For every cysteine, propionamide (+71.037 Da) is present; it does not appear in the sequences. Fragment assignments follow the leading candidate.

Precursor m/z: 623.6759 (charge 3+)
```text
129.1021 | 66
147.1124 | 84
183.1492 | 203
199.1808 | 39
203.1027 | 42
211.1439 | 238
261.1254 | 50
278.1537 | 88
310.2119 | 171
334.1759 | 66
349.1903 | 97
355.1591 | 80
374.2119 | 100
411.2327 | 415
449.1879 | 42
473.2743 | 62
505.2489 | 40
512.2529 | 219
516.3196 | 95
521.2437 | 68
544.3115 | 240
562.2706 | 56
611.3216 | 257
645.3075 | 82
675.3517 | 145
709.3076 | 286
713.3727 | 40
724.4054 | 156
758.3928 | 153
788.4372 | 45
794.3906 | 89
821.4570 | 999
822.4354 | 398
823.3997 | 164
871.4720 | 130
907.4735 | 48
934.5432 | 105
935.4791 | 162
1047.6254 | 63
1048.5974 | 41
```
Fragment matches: y1+ +K = 147.1124 | y2+ +M = 278.1537 | y3+ +A = 349.1903 | y4+ +Y = 512.2529 | y5+ +V = 611.3216 | y6+ +L = 724.4054 | y7+ +P = 821.4570 | y7++ = 411.2327 | y8+ +L = 934.5432 | y9+ +L = 1047.6254 | b2+ +M[+15.9949]L = 261.1254 | b3+ +L = 374.2119 | b4+ +M[+15.9949] = 521.2437 | b6+ +MG = 709.3076 | b8+ +LL = 935.4791 | y1-H2O+ = 129.1021 | b3-CH4SO+ = 310.2119 | b6-CH4SO+ = 645.3075 | b7-CH4SO+ = 758.3928 | b8-CH4SO+ = 871.4720 | int LP-CO = 183.1492 | int LP = 211.1439 | int VYA = 334.1759 | int LM[+15.9949]MG = 449.1879 | int PLVY = 473.2743 | int LLM[+15.9949]M = 505.2489 | int PLVYA = 544.3115 | int PLVYAM = 675.3517
Top hit: M[+15.9949]LLM[+15.9949]MGLLLPLVYAMK 75%; else M[+15.9949]LLMM[+15.9949]GLLLPLVYAMK 25%
The doubt is over which residue is modified.
Protein match: Cytochrome c1, heme protein, mitochondrial (CYC1, P00125)
Position in protein: 292-307
Taxon: Bos taurus
Observed mass: 1868.006 Da

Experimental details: The sample was sourced from Bos taurus. Recorded for this sample: strain: German Holstein; material: kidney cortex and medulla; medium: total mixed ration, 15% crude protein. Proteins were proteolysed with trypsin. Tandem mass spectra were obtained on Q Exactive HF.